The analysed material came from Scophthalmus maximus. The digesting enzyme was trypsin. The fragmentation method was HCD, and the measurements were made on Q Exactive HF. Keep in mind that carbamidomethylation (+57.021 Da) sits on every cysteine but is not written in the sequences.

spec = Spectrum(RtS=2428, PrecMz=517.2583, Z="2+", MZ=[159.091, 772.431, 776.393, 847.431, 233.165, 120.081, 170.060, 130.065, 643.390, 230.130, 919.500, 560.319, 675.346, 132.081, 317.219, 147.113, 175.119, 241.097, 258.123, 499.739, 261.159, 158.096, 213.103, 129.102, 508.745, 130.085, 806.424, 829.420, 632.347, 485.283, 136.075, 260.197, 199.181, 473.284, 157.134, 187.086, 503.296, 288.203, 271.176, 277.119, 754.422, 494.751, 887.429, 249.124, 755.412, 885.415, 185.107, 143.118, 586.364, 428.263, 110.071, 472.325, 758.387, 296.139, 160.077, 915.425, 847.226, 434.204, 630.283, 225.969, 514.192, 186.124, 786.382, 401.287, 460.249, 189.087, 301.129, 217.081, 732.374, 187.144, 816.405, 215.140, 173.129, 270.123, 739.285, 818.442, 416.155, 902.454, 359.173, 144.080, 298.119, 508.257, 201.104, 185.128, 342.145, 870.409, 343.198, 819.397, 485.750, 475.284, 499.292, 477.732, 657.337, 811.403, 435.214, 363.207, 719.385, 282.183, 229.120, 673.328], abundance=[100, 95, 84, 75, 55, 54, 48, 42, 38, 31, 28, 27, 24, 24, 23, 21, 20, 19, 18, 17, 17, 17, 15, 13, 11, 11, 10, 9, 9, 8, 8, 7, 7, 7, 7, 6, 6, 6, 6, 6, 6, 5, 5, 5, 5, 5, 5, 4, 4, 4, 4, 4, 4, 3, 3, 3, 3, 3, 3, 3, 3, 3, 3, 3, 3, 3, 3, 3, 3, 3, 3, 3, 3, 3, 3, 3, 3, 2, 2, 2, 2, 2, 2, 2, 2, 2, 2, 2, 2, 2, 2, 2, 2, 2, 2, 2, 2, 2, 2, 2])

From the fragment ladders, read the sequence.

Precursor: m/z 517.2583; charge: 2+; neutral mass: 1032.502 Da.

y series | from C-terminus | start H2O + H+ (19.018):
y1 147.113: +128.095 = K
y2 260.197: +113.084 = L/I
y3 317.219: +57.022 = G
y4 503.296: +186.077 = W
y5 560.319: +57.023 = G
y6 675.346: +115.027 = D
y7 776.393: +101.047 = T
y8 847.431: +71.038 = A
Remaining mass between the last y ion and MH+: 186.08 = W

b-ion ladder, read starting at the N-terminus, from a single proton (1.007):
b2 258.123: +257.116 = perhaps A + W, or E + Q (order unknown)
b3 359.173: +101.050 = T

With a calculated mass of 1032.503 Da, WATDGWGLK is the matched peptide. The ladders do not distinguish L from I.

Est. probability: 99%
Peak annotations:
imm. W	159.091
y7	776.393
y8	847.431
a2	230.130
y5	560.319
y6	675.346
y3	317.219
y1	147.113
b2	258.123
y1-H2O	129.102
precursor-NH3^2	508.745
y1-NH3	130.085
y8-H2O	829.420
y2	260.197
y4	503.296
y7-H2O	758.387
int. GWG	301.129
int. DGWG	416.155
b3	359.173
precursor-H2O^2	508.257
y6-H2O	657.337